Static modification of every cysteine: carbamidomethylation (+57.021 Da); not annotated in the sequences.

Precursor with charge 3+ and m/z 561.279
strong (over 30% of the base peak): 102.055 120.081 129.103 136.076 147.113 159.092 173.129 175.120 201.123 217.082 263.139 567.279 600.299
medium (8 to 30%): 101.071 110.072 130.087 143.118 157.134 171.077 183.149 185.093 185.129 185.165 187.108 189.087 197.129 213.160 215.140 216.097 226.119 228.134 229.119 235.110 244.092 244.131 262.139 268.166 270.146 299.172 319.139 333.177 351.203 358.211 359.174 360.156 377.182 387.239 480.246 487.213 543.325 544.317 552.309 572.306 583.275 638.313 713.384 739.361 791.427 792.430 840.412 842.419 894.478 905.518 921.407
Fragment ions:
| m/z | ion |
|---|---|
| 147.113 | y1 +K |
| 262.139 | y2 +D |
| 333.177 | y3 +A |
| 480.246 | y4 +F |
| 567.279 | y5 +S |
| 638.313 | y6 +A |
| 739.361 | y7 +T |
| 840.412 | y8 +T |
| 244.131 | b2 +KD |
| 487.213 | b4 +NE |
| 600.299 | b5 +L |
| 713.384 | b6 +L |
| 842.419 | b7 +E |
| 129.103 | y1-H2O |
| 130.087 | y1-NH3 |
| 226.119 | b2-H2O |
| 171.077 | b3-NH3 2+ |
| 235.110 | b4-H2O 2+ |
| 583.275 | b5-NH3 |
| 572.306 | a5 |
| 377.182 | int ASFA |
| 102.055 | imm(E) |
| 120.081 | imm(F) |
Best match: KDNELLETTASFADK 0.99
Modifications: none
Elemental formula: C72H116N18O28
Calculated mass: 1680.8206 Da
Share of listed intensity explained: 38%
Bond coverage: 12 of 14
Protein's organism: Saccharomyces cerevisiae
Observed mass: 1680.815 Da

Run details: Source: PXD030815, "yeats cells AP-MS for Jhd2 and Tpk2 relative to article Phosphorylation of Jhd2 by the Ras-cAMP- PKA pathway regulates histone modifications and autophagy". Derived from Saccharomyces cerevisiae. Experimental condition: material: affinity-purified protein complexes from cell lysate; medium: YPD rich medium; time: grown to OD600 1.0; extract: anti-FLAG or IgG bead affinity purification, on-bead trypsin digest. Proteolysis: trypsin. Acquired on Q Exactive HF with HCD.